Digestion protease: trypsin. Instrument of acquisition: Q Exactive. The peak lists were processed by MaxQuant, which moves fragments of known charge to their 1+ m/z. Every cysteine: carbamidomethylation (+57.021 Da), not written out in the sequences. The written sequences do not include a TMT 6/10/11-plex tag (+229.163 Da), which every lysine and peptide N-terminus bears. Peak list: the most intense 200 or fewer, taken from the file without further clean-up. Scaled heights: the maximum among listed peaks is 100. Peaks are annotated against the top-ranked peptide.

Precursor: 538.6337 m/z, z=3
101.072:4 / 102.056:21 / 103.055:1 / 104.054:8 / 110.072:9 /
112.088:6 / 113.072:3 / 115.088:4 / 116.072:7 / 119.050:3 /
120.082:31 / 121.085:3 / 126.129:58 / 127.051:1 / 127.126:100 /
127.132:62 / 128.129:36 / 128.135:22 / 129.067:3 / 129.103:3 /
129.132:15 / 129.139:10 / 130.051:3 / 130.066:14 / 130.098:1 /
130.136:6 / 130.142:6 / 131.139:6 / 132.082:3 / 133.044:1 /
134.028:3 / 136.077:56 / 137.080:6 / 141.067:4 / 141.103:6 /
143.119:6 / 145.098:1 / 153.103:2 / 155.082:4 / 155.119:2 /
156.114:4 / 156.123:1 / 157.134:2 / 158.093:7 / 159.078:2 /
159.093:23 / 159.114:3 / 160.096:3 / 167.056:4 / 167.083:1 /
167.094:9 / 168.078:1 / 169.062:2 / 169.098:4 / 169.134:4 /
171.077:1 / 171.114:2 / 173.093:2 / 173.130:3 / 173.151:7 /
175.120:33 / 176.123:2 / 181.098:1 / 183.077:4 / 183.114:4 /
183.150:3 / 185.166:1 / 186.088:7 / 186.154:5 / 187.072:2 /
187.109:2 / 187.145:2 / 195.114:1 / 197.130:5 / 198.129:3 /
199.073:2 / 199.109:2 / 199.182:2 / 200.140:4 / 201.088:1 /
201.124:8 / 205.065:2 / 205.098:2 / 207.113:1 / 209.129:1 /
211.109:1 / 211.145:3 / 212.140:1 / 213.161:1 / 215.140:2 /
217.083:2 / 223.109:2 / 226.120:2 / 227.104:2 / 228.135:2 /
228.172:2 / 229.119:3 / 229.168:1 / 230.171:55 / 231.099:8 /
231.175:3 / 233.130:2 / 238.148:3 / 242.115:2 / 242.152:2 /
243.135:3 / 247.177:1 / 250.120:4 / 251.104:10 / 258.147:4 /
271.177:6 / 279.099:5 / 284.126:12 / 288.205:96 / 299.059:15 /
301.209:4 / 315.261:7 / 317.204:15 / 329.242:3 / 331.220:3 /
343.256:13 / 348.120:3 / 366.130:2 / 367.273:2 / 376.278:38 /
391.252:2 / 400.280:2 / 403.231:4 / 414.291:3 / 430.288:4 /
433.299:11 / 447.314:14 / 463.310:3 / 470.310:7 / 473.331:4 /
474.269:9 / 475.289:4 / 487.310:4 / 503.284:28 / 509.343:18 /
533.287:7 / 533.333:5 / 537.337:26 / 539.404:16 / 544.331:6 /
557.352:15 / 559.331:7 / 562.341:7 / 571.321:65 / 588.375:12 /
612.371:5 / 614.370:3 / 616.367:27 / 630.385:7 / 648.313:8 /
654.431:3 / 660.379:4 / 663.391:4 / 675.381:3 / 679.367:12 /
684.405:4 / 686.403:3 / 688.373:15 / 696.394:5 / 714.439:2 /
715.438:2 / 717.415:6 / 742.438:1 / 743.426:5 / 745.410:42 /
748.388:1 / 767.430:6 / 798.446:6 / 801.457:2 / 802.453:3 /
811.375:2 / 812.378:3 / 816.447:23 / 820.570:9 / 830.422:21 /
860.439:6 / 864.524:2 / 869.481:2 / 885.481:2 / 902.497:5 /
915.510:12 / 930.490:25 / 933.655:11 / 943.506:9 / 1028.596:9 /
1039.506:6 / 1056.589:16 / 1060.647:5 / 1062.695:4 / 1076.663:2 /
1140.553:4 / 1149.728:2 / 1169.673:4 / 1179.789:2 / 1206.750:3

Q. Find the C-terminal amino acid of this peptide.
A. Arginine (R)

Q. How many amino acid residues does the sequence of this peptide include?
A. 12 residues in total.

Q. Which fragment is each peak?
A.
102.06,imm E
112.09,imm R-NH3
126.13,reporter ion
127.13,reporter ion
127.13,reporter ion
128.13,reporter ion
128.14,reporter ion
129.13,reporter ion
129.14,reporter ion
130.14,reporter ion
130.14,reporter ion
131.14,reporter ion
158.09,y1-NH3
159.09,imm W
160.10,imm W iso1
175.12,y1
176.12,y1 iso1
230.17,intact tag
231.18,intact tag iso1
271.18,y2-NH3
284.13,internal PAD
288.21,y2
317.20,b1
403.23,y3
474.27,y4
475.29,a2
503.28,b2
571.32,y5
588.38,a3
616.37,b3
684.41,y6
717.42,a4
745.41,b4
798.45,y7
816.45,b5
869.48,y8
902.50,a6
930.49,b6

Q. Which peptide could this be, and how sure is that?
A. SWLEANLPADIR
Confidence: secure

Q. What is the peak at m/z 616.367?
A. For m/z 616.367, the assignment is b3: the first 3 residues (SWL), charge 1+.